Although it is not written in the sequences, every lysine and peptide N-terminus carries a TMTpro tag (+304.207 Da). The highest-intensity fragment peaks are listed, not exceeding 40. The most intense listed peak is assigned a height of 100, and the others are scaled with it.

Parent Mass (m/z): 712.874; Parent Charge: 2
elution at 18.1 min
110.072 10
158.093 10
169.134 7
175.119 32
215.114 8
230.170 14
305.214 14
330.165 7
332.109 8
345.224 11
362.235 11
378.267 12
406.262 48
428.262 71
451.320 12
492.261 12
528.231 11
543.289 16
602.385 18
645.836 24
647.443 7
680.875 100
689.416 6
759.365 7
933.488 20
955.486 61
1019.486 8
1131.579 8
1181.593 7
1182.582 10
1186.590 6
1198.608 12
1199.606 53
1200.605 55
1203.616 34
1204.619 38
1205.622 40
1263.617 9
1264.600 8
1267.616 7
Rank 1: TPVSEDM[Oxidation]LGR
Posterior probability: 99%
Mods: oxidation on M7
Formula: C53[13C]7H102N14[15N]2O21S
Monoisotopic mass: 1423.7302 Da
Matched intensity: 56%
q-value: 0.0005
Peak assignments:
- 175.119: y1
- 345.224: y3
- 492.261: y4
- 1019.486: y9
- 406.262: b1
- 602.385: b3
- 689.416: b4
- 933.488: b6
- 158.093: y1-NH3
- 215.114: y2-NH3
- 428.262: y4-CH4SO
- 543.289: y5-CH4SO
- 759.365: y7-CH4SO
- 955.486: y9-CH4SO
- 378.267: a1
- 680.875: parent-CH4SO++
- 332.109: internal SED
- 528.231: internal PVSED
- 305.214: whole tag

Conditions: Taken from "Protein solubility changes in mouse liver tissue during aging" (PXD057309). This sample is of Mus musculus origin. Recorded for this sample: run type: fraction series; material: liver; fraction: 15. The proteins underwent trypsin digestion. Note that the data were acquired on Orbitrap Exploris 480 with HCD fragmentation.